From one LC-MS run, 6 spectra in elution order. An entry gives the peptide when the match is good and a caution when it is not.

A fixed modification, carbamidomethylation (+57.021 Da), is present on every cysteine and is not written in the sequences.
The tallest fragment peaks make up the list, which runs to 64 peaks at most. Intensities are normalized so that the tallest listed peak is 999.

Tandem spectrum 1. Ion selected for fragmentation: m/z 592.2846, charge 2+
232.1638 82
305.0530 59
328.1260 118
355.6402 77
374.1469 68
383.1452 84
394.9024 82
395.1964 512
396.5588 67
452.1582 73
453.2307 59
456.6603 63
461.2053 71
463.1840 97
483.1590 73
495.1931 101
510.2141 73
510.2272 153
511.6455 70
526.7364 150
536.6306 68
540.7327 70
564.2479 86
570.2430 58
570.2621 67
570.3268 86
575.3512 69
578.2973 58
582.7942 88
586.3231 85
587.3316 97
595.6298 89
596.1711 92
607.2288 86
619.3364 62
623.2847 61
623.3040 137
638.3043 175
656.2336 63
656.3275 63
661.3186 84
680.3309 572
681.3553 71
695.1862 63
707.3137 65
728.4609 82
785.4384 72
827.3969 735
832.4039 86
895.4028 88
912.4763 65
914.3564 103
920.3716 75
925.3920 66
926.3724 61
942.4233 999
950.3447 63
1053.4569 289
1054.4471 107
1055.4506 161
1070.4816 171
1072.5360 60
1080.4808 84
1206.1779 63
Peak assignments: {"y3": 395.20, "y4": 510.23, "y5": 623.30, "y6": 680.33, "y7": 827.40, "y8": 942.42, "y9": 1070.48, "y8-NH3": 925.39, "y9-NH3": 1053.46, "y9-H2O^2": 526.74}
ID: LQDFGLDGYR
Assignment confidence: confident, 99%
Close rivals: nothing close
Modifications: none; Explained intensity: 47%; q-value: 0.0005; Residues the ladder does not order: G8-R10

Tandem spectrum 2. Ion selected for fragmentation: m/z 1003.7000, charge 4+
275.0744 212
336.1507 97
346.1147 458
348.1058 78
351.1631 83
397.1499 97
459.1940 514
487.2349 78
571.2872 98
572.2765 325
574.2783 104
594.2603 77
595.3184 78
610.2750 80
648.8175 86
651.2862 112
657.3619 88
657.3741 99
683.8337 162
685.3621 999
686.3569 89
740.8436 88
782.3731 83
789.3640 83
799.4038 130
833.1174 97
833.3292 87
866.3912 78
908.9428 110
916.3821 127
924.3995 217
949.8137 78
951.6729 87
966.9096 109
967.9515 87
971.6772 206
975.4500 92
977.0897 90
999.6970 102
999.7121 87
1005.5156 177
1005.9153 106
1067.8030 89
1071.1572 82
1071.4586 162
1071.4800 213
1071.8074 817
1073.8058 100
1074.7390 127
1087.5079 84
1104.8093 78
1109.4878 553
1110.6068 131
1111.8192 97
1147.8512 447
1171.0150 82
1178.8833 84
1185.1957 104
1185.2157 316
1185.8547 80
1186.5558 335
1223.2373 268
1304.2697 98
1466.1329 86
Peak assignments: {"y17^2": 924.40, "y20^2": 1087.51, "y26^2": 1466.13, "y29^3": 1071.81, "y32^3": 1185.22, "b2": 275.07, "b3": 346.11, "b4": 459.19, "b5": 572.28, "b6": 685.36, "b7": 799.40, "b7-NH3": 782.37}
ID: NCAILINPQGPFSQ(+0.98)CHQVVPPQSSFASCVHGQCGTK
Assignment confidence: unlikely, 25%
Close rivals: NCAILINPQGPFSQCHQ(+0.98)VVPPQSSFASCVHGQCGTK (unlikely, 15%); NCAILINPQGPFSQCHQVVPPQSSFASCVHGQCGTK isolated at M+1 (unlikely, 10%); NCAILINPQ(+0.98)GPFSQCHQVVPPQSSFASCVHGQCGTK (unlikely, 5%); anything else (possible, 45%)

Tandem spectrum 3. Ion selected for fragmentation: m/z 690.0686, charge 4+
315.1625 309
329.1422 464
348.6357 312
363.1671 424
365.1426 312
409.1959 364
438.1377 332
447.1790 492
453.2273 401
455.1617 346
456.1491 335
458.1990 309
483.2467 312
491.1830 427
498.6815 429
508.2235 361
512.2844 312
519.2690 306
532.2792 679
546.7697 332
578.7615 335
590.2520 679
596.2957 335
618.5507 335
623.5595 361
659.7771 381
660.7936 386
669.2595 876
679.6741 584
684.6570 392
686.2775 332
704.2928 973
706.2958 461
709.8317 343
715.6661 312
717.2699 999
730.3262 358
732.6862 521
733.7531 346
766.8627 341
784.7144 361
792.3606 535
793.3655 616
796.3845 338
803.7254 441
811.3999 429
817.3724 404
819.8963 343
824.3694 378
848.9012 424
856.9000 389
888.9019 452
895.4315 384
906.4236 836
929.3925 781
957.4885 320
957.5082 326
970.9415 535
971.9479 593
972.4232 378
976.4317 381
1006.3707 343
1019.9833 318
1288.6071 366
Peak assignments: {"y2": 329.14, "y13^2": 792.36, "y14^2": 848.90, "y15^2": 906.42, "y16^2": 970.94, "b4": 491.18, "b5": 590.25, "b6": 704.29, "b7": 817.37, "y8-CH4SO": 976.43, "b6-H2O": 686.28, "b8-NH3": 929.39, "int. TVN": 315.16}
ID: QCTTVNLEDLVVAHHEM(+15.99)GHIQYF
Assignment confidence: probable, 85%
Close rivals: anything else (unlikely, 15%)
Modifications: oxidation on M17; Explained intensity: 25%; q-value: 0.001; Residues the ladder does not order: Q1-T4, V11-Q21, Y22-F23

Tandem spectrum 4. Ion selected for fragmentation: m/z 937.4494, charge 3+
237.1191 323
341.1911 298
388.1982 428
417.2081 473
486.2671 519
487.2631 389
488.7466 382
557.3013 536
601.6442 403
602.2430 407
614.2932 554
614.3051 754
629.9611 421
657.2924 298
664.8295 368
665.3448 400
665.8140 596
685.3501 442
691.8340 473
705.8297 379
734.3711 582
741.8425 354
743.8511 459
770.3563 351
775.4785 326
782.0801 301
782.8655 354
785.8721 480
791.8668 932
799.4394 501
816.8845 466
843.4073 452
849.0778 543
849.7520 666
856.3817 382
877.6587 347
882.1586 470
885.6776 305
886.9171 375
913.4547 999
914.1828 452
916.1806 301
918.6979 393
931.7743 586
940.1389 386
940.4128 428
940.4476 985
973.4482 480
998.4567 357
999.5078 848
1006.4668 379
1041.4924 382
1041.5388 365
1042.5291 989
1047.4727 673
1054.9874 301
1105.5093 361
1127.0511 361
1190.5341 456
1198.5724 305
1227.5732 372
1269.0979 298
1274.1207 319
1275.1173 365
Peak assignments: none made
ID: unknown

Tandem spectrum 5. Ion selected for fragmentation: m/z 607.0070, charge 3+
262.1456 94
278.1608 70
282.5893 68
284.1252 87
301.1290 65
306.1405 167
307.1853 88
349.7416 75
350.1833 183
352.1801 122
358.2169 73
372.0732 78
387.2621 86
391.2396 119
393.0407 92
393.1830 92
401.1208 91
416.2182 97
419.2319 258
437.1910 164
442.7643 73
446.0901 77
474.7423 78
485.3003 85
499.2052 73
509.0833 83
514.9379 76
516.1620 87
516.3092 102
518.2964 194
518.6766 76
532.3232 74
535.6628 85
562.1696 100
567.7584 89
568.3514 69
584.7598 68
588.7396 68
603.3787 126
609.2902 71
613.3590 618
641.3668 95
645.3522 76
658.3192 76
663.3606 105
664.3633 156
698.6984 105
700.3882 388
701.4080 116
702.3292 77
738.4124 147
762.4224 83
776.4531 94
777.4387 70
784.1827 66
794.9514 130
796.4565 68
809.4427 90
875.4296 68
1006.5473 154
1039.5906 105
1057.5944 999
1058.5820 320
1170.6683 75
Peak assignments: {"y3": 387.26, "y4": 516.31, "y5": 613.36, "y5^2": 307.19, "y6": 700.39, "y9": 1057.59, "y10": 1170.67, "y13^2": 738.41, "y14^2": 794.95, "b7": 762.42, "b9": 1006.55, "y7-NH3": 796.46, "y9-H2O": 1039.59, "y11-H2O^2": 645.35, "int. LPAH": 419.23}
ID: MVLPAHLPFLSPEVLR
Assignment confidence: confident, 99%
Close rivals: nothing close
Modifications: none; Explained intensity: 41%; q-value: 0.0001; Residues the ladder does not order: M1-V2, P4-H6, P8-F9, V14-R16

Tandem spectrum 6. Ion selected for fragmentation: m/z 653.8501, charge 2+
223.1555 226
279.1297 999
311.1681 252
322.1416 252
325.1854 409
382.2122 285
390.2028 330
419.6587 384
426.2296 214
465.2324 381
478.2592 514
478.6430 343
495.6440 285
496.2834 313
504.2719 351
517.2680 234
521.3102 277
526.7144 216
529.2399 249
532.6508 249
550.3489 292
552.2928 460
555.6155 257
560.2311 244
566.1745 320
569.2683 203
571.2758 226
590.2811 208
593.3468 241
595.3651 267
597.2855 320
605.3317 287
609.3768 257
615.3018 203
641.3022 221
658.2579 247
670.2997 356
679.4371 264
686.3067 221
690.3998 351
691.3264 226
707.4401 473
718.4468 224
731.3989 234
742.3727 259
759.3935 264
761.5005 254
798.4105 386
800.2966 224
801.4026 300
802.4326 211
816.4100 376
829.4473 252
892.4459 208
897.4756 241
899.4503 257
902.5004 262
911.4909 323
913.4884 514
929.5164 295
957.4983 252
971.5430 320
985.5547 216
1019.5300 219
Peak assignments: {"y2": 279.13, "y9": 985.55, "b3": 322.14, "b7": 759.39, "b8": 816.41, "b9": 929.52, "b7-NH3": 742.37, "b8-H2O": 798.41, "b9-H2O": 911.49, "a7": 731.40}
ID: GYTPNLLGIVPY
Assignment confidence: possible, 50%
Close rivals: anything else (possible, 50%)

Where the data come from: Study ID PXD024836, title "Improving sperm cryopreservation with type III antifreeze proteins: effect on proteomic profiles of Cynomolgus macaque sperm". Recorded for this sample: organism: Macaca fascicularis; material: sperm. The peptides come from proteins digested with trypsin. MS instrument: timsTOF Pro.